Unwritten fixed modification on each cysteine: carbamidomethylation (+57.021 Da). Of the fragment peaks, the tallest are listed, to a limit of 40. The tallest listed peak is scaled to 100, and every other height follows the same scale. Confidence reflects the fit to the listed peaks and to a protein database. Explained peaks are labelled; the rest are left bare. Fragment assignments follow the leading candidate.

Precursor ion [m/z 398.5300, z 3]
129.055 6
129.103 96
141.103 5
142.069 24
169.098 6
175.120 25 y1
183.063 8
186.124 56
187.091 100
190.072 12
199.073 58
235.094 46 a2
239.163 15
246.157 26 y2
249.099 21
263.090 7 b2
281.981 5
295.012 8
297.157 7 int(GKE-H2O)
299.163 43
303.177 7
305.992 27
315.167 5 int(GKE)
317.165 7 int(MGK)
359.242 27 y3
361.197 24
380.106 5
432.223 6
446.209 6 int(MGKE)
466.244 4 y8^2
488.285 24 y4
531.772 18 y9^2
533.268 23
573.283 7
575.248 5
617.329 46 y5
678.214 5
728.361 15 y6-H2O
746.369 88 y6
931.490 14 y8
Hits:
  MMGKEEEIAR: strong
Elemental formula: C48H84N14O17S2 | Share of listed intensity explained: 39% | Bonds covered: 8 of 9 | Protein: Transcription elongation factor A protein 2 (TCEA2, Q15560) | Residues: 1-10 | Protein's organism: Homo sapiens | Stretches of unproven order: G3-K4

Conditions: The sample comes from Homo sapiens. Peptides were produced with trypsin as the protease. Fragmentation = HCD.